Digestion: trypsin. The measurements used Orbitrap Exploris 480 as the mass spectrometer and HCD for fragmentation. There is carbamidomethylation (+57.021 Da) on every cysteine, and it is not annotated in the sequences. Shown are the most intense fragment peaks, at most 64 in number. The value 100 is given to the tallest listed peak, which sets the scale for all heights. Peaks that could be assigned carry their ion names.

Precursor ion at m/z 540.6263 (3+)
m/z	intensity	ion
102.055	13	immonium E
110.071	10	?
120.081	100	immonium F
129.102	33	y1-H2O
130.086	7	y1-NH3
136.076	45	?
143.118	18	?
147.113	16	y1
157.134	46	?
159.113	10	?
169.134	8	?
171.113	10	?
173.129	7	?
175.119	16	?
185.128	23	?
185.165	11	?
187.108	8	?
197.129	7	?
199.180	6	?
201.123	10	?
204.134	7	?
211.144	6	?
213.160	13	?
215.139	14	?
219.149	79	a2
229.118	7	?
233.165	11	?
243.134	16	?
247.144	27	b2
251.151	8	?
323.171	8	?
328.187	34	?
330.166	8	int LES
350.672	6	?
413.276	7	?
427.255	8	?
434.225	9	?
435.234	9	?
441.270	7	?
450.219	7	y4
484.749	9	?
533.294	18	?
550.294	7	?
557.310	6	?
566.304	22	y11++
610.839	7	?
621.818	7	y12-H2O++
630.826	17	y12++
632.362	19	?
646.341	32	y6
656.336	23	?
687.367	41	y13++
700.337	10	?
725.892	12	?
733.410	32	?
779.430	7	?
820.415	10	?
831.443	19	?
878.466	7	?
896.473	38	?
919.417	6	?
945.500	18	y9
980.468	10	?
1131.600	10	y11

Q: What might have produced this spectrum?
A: {"FVLESVNGKPVTSDK": "99%"}
Probable second peptide in the scan: ALYTVVTEGK/2 at m/z 540.80, with 185.128 (b2) | 204.134 (y2) | 434.225 (y4) | 533.294 (y5) | 632.362 (y6) | 733.410 (y7) | 896.473 (y8)